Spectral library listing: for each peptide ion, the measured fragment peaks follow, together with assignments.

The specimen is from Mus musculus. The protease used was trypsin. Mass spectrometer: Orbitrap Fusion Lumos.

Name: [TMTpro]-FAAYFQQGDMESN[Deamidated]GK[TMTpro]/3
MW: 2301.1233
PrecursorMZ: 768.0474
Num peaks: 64
110.071 11
120.080 54 imm. F
136.075 19 imm. Y
165.102 7
186.087 6 internal QG
199.071 7
230.170 20
232.176 4
240.097 7
257.124 4 internal QQ
261.089 6 internal ME
276.134 17 internal FQ
283.103 5
284.087 4
297.117 4
301.114 7 internal QGD
305.214 20 intact tag
323.224 6
371.742 11
388.287 7
390.303 6
395.119 4
411.161 6
412.145 6
418.298 24
424.287 7 a1+
451.319 40 y1+
452.282 31 b1+
508.340 46 y2+
523.319 38 b2+
531.382 22
538.351 34
542.185 5
566.361 10 a3+
594.356 100 b3+
623.367 25 y3+
649.383 10
659.439 31
666.409 15
710.399 40 y4+
729.424 23 a4+
742.477 7
757.419 96 b4+
760.486 12
821.430 5 y5-H2O+
836.514 14
839.440 11 y5+
871.519 12
876.492 12 a5+
889.528 14
904.487 38 b5+
921.514 5
976.563 7
1020.631 12
1032.543 13 b6+
1045.579 5
1174.626 4
1192.634 17
1261.771 8
1332.650 4 b9+
1339.705 4
1375.816 14
1487.897 5
1524.784 6
Certainty: secure

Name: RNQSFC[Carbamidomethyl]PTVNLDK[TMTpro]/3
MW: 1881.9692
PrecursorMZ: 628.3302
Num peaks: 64
110.071 24
120.080 21 imm. F
136.075 13
171.112 14 internal PT-CO
175.118 10
181.096 21 internal PT-H2O
183.112 8
199.107 11 internal PT
200.139 13 internal NL-CO
214.118 5 internal VN
228.134 6 internal NL
230.169 27
234.619 6 b4-H2O++
240.097 6
258.108 5
272.171 5
305.214 28 intact tag
308.153 7 b5-H2O++
311.135 6
319.193 4
321.211 6
323.224 29
341.127 12
388.287 18
399.209 9 b3+
404.282 6
412.218 7 internal PTVN
420.240 5
450.316 6
451.319 100 y1+
458.246 6 a4+
468.230 9 b4-H2O+
486.241 24 b4+
517.366 8
552.367 12
562.350 5
566.346 81 y2+
579.377 5
605.314 42 a5+
616.282 5 b5-NH3+
633.309 74 b5+
650.336 6
668.357 5
676.351 6
679.430 22 y3+
689.414 5
702.330 32
748.317 11
765.344 58 a6+
776.312 5 b6-NH3+
776.445 11 y4-NH3+
793.339 97 b6+
793.472 32 y4+
892.540 5 y5+
946.420 5
947.415 14
963.444 28 a8+
973.428 62 b8-H2O+
991.439 23 b8+
1062.512 28 a9+
1090.508 5 b9+
1176.556 6 a10+
1204.549 14 b10+
1228.697 5
Certainty: secure